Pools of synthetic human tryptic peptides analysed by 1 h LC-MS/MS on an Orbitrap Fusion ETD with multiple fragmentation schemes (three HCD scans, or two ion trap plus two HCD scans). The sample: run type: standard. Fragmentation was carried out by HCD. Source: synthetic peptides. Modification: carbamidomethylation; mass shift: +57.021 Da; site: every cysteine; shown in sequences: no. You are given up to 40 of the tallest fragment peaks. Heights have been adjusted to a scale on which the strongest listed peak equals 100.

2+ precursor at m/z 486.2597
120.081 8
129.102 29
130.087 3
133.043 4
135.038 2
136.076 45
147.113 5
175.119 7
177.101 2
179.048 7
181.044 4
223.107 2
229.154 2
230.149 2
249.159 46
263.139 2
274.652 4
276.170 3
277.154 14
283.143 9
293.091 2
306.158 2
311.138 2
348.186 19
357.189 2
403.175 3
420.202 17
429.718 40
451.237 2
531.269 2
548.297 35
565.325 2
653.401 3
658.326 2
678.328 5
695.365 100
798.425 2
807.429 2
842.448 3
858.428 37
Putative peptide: IYFKNMR
Match confidence: 0.99
PTMs: none; Mass error: -1.0 ppm; Explained intensity: 82%; Neutral mass: 970.505 Da; Stretches of unproven order: none
Matched peaks: imm F 120.081, imm Y 136.076, y1 175.119, a2 249.159, y4^2 274.652, int. FK 276.170, b2 277.154, int. YF-28 283.143, y2 306.158, int. YF 311.138, y5^2 348.186, y3-17 403.175, y3 420.202, y6^2 429.718, y4-17 531.269, y4 548.297, y5 695.365, y6 858.428